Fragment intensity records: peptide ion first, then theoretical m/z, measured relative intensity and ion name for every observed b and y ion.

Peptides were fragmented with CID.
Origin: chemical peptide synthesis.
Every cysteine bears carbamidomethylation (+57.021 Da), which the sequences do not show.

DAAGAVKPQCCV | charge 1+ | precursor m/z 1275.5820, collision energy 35
386.1670,0.17 b5
438.1476,0.11 y3
485.2354,0.27 b6
566.2061,0.02 y4
613.3304,0.05 b7
663.2589,1.00 y5
710.3832,0.06 b8
791.3539,0.75 y6
838.4418,0.11 b9
890.4222,0.19 y7
961.4594,0.08 y8
998.4724,0.07 b10
1018.4808,0.25 y9
1089.5179,0.23 y10
1158.5031,0.18 b11
1160.5551,0.99 y11

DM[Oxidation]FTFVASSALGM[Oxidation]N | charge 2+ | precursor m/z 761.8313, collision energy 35
337.1176,0.33 y3
410.1380,0.07 b3
450.2017,0.33 y4
521.2388,0.20 y5
608.2708,0.33 y6
658.2542,0.33 b5
695.3029,1.00 y7
828.3597,0.67 b7
865.4084,0.47 y9
915.3917,0.33 b8
1002.4237,0.13 b9
1012.4768,0.13 y10
1073.4608,0.13 b10
1113.5245,0.20 y11
1186.5449,0.47 b11

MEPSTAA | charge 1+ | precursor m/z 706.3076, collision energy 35
445.1751,0.02 b4
446.2245,1.00 y5
546.2228,0.10 b5
617.2599,0.55 b6

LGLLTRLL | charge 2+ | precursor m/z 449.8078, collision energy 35
132.1019,0.03 y1
171.1128,0.07 b2
245.1860,0.08 y2
284.1969,0.33 b3
308.2130,0.01 y5++
327.7185,0.04 b6++
364.7551,0.24 y6++
384.2605,0.27 b7++
393.2658,0.02 y7++
397.2809,0.28 b4
401.2871,0.17 y3
498.3286,0.06 b5
502.3347,1.00 y4
615.4188,0.69 y5
654.4297,0.18 b6
728.5029,0.23 y6
767.5138,0.24 b7
785.5244,0.17 y7

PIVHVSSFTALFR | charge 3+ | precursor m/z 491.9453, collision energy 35
175.1190,0.07 y1
211.1441,0.15 b2
218.1394,0.04 y3++
253.6579,0.05 y4++
273.6736,0.24 b5++
304.1818,0.18 y5++
310.2125,0.07 b3
317.1896,0.45 b6++
322.1874,0.47 y2
360.7056,0.18 b7++
377.7159,0.20 y6++
421.2320,0.25 y7++
434.2398,0.55 b8++
435.2714,1.00 y3
447.2714,0.69 b4
464.7480,0.47 y8++
484.7636,0.33 b9++
506.3085,0.82 y4
514.2822,0.05 y9++
520.2822,0.16 b10++
546.3398,0.09 b5
576.8242,0.09 b11++
582.8116,0.07 y10++
607.3562,0.95 y5
632.3458,0.35 y11++
633.3719,0.18 b6
688.8879,0.15 y12++
720.4039,0.07 b7
754.4246,0.20 y6
841.4567,0.24 y7
867.4723,0.15 b8
928.4887,0.20 y8
968.5200,0.05 b9
1039.5571,0.07 b10

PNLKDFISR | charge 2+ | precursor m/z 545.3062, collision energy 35
175.1190,0.05 y1
212.1030,0.57 b2
262.1510,0.10 y2
325.1870,0.36 b3
375.2350,0.10 y3
383.2163,0.05 y6++
439.7584,0.10 y7++
453.2820,0.11 b4
496.7798,0.47 y8++
522.3035,0.72 y4
568.3090,0.16 b5
637.3304,1.00 y5
715.3774,0.04 b6
765.4254,0.70 y6
828.4614,0.05 b7
878.5094,0.52 y7
915.4935,0.05 b8
992.5524,0.06 y8

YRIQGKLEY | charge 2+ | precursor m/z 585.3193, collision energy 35
182.0812,0.04 y1
311.1237,0.03 y2
320.1717,0.09 b2
373.7190,0.05 b6++
424.2078,0.05 y3
430.2610,0.29 b7++
433.2558,0.06 b3
494.7823,1.00 b8++
503.7876,0.35 y8++
552.3028,0.02 y4
561.3143,0.34 b4
609.3243,0.08 y5
618.3358,0.10 b5
746.4308,0.54 b6
850.4669,0.05 y7
859.5148,0.41 b7
988.5574,0.03 b8

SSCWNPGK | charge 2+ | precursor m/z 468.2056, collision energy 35
147.1128,0.05 y1
175.0713,0.10 b2
204.1343,0.02 y2
301.1870,0.39 y3
335.1020,0.06 b3
381.1736,1.00 y6++
415.2299,0.22 y4
424.6896,0.11 y7++
521.1813,0.06 b4
601.3093,0.44 y5
635.2242,0.18 b5
732.2770,0.02 b6
761.3399,0.38 y6
789.2985,0.03 b7

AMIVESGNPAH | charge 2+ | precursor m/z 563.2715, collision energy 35
203.0849,0.21 b2
227.1139,0.03 y2
316.1689,0.41 b3
324.1666,0.37 y3
356.1565,0.01 y7++
405.6907,0.05 y8++
415.2374,0.35 b4
438.2096,0.20 y4
462.2327,0.55 y9++
495.2310,0.72 y5
527.7529,0.16 y10++
544.2800,0.43 b5
582.2631,0.72 y6
631.3120,0.32 b6
688.3334,0.12 b7
711.3057,1.00 y7
802.3763,0.37 b8
810.3741,0.84 y8
899.4291,0.03 b9
923.4581,0.30 y9
970.4662,0.15 b10